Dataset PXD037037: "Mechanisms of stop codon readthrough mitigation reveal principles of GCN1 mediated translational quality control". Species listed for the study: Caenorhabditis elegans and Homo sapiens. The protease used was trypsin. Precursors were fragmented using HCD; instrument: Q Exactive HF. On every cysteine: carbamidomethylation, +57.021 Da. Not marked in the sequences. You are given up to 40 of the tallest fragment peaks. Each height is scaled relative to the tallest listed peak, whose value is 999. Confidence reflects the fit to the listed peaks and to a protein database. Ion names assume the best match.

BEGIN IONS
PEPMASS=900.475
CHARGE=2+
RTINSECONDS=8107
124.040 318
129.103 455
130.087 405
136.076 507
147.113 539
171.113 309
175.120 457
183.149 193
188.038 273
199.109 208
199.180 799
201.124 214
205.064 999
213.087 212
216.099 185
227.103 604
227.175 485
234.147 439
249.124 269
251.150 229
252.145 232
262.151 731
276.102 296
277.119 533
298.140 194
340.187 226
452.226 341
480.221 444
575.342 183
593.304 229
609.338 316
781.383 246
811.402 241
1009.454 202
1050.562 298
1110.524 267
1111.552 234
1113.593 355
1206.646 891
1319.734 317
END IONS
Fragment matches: 147.113 y1, 234.147 y2, 575.342 y5, 227.175 b2, 129.103 y1-H2O, 130.087 y1-NH3, 199.180 a2
Ranking:
* IIANEDNQDLVDLISK (0.90)
* VDQHIGVTFAGLIADSR selected as M+1 (0.05)
Mods: none
Explained intensity: 22%
Bond coverage: 4 of 15
Precursor neutral mass: 1798.935 Da
Order taken from the database: A3-V11, D12-I14